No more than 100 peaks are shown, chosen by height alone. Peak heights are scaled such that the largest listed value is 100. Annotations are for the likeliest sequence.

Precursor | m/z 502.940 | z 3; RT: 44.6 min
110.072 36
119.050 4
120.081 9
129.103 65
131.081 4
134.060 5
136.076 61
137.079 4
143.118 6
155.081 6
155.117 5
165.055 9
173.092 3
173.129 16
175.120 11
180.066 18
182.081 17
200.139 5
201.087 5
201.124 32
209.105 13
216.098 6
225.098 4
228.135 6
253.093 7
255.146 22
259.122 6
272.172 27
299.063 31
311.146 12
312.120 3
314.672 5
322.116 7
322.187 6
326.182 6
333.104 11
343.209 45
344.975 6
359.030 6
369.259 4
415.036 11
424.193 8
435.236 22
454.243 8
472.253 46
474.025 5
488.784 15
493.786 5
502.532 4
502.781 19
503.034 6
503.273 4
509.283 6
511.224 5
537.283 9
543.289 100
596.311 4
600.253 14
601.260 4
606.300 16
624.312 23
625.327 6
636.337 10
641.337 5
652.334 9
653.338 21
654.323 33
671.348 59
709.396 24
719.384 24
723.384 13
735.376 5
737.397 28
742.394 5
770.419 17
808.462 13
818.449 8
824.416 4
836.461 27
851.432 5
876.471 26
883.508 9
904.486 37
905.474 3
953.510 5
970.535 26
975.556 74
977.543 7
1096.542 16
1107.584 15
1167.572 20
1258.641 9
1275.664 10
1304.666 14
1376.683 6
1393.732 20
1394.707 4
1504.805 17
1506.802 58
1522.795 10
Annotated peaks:
y1 +R	175.12
y2 +P	272.17
y3 +A	343.21
y4 +E	472.25
y5 +A	543.29
y6 +Q	671.35
y7 +V	770.42
y8 +L	883.51
y9 +S	970.54
y10 +H	1107.58
y13 +SQA	1393.73
b2 +LS	201.12
b5 +QAH	537.28
b6 +S	624.31
b7 +L	737.40
b8 +V	836.46
y2-NH3	255.15
y3-NH3	326.18
y4-H2O	454.24
y6-H2O	653.34
y6-NH3	654.32
y9-NH3	953.51
y13-NH3	1376.68
b6-H2O	606.30
b7-H2O	719.38
b8-H2O	818.45
b10-H2O^2+	509.28
a2	173.13
prec	1506.80
int(AE-CO)	173.09
int(VQ-CO)	200.14
int(AE)	201.09
int(AH)	209.11
int(SQ)	216.10
int(HS)	225.10
int(VQ)	228.14
int(SQAH)	424.19
H immonium	110.07
Shortlist:
  LSQAHSLVQAEAPR (confident, 99%)
Mods: none
Molecular formula: C64H107N21O21
From protein: Mitochondrial import inner membrane translocase subunit Tim29 (TIMM29, Q9BSF4)
Residues: 247-260
Protein's organism: Homo sapiens
Measured neutral mass: 1505.798 Da

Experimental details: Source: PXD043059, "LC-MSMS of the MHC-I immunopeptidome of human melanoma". The biological source of the sample is Homo sapiens. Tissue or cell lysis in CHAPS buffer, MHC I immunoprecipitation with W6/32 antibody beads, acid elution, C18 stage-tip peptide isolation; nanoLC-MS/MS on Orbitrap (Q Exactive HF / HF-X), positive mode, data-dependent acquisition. The analysis was done without digesting the sample with a protease.